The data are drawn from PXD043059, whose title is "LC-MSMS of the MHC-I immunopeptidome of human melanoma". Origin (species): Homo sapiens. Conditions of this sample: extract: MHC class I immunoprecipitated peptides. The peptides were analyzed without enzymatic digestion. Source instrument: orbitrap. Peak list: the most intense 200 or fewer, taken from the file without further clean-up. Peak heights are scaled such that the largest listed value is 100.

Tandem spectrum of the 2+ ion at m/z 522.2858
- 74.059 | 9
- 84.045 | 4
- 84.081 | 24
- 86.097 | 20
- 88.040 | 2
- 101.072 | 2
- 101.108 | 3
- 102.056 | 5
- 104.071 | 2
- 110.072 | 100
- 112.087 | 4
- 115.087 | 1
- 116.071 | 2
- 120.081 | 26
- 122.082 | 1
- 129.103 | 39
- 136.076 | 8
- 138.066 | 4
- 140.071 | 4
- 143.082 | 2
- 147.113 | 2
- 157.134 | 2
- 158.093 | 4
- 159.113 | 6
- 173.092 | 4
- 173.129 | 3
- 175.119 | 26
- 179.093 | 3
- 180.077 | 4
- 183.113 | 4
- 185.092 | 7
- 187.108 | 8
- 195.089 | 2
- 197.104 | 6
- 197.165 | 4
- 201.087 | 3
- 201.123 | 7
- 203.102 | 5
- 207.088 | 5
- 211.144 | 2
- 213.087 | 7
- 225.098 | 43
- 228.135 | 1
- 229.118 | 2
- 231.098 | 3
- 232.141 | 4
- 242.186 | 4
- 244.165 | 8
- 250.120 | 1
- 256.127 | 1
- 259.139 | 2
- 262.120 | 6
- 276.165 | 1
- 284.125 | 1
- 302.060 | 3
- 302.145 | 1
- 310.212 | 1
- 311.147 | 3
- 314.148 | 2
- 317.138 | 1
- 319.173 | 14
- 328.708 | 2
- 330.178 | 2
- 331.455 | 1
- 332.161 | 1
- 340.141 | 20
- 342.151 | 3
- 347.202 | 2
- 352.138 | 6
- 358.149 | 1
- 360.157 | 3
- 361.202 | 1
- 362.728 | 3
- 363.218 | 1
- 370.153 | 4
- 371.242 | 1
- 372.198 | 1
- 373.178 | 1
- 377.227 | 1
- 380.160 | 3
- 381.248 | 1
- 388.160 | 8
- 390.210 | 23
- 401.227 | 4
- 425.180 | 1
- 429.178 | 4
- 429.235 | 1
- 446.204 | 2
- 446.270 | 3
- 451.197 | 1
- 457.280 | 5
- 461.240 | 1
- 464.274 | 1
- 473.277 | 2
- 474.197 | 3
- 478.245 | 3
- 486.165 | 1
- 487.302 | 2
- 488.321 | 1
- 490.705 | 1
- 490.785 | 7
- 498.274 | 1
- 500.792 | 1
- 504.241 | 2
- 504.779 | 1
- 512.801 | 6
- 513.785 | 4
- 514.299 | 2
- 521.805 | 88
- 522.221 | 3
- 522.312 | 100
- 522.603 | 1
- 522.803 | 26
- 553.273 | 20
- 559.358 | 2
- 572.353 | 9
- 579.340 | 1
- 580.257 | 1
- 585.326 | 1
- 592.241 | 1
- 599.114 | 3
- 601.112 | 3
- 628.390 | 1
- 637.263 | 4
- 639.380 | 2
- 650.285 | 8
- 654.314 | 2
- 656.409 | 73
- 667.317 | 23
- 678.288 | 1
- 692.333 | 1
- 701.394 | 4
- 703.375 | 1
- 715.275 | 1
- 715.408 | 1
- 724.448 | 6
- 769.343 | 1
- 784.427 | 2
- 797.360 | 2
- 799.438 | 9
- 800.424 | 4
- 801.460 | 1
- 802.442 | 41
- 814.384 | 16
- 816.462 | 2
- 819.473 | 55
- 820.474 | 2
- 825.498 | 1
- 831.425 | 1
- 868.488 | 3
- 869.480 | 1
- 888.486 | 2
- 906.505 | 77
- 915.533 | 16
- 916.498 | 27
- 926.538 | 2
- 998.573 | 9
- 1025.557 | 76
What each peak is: 175.12 = y1 | 276.17 = y2 | 347.20 = y3 | 446.27 = y4 | 559.36 = y5 | 656.41 = y6 | 328.71 = y6^2+ | 819.47 = y7 | 906.51 = y8 | 225.10 = b2 | 388.16 = b3 | 158.09 = y1-NH3 | 259.14 = y2-NH3 | 330.18 = y3-NH3 | 639.38 = y6-NH3 | 801.46 = y7-H2O | 802.44 = y7-NH3 | 207.09 = b2-H2O | 370.15 = b3-H2O | 197.10 = a2 | 173.09 = internal-AT | 211.14 = internal-PL | 310.21 = internal-PLV | 381.25 = internal-PLVA | 461.24 = internal-SYPL | 473.28 = internal-YPLV | 74.06 = imm(T) | 86.10 = imm(L/I) | 110.07 = imm(H) | 112.09 = imm(R-NH3) | 136.08 = imm(Y) | 820.47 = y7 isotope
ID: HSYPLVATR - 0.99
PTMs: none; Precursor error: +1.0 ppm; Backbone bonds with an ion: 8 of 8; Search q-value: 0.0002; From protein: Beta-2-syntrophin (SNTB2, Q13425); Protein's organism: Homo sapiens; Precursor neutral mass: 1042.557 Da; Order not shown by the fragments: none